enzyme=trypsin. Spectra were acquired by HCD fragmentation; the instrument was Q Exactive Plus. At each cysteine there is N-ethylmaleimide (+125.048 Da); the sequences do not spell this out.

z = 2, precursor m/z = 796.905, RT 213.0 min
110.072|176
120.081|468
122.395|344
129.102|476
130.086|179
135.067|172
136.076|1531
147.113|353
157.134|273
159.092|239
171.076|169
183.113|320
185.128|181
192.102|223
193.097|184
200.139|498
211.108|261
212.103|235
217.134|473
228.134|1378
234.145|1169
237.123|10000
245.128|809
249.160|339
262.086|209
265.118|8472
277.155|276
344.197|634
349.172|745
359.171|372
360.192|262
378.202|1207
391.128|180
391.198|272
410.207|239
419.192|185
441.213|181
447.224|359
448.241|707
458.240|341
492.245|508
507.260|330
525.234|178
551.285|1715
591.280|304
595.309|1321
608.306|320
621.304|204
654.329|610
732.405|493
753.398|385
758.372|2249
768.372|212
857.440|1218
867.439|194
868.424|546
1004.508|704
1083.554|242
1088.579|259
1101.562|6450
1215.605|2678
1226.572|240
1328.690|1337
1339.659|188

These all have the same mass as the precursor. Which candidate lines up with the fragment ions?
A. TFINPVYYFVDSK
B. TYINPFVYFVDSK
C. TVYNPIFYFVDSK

Answer: B (TYINPFVYFVDSK). The matched b and y ions number 6 for A, 16 for B and 6 for C.

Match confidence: very high
Peak labels: 147.113 y1 | 234.145 y2 | 349.172 y3 | 448.241 y4 | 595.309 y5 | 758.372 y6 | 857.440 y7 | 1004.508 y8 | 1101.562 y9 | 551.285 y9^2 | 1215.605 y10 | 608.306 y10^2 | 1328.690 y11 | 265.118 b2 | 378.202 b3 | 492.245 b4 | 129.102 y1-18 | 130.086 y1-17 | 1083.554 y9-18 | 360.192 b3-18 | 237.123 a2 | 200.139 internal IN-28 | 212.103 internal NP | 217.134 internal PF-28 | 228.134 internal IN | 245.128 internal PF | 249.160 internal YI-28 | 277.155 internal YI | 344.197 internal PFV | 359.171 internal NPF | 391.198 internal YIN | 410.207 internal FVY | 458.240 internal NPFV | 507.260 internal PFVY | 525.234 internal YFVD | 654.329 internal PFVYF | 753.398 internal PFVYFV | 120.081 imm. F | 136.076 imm. Y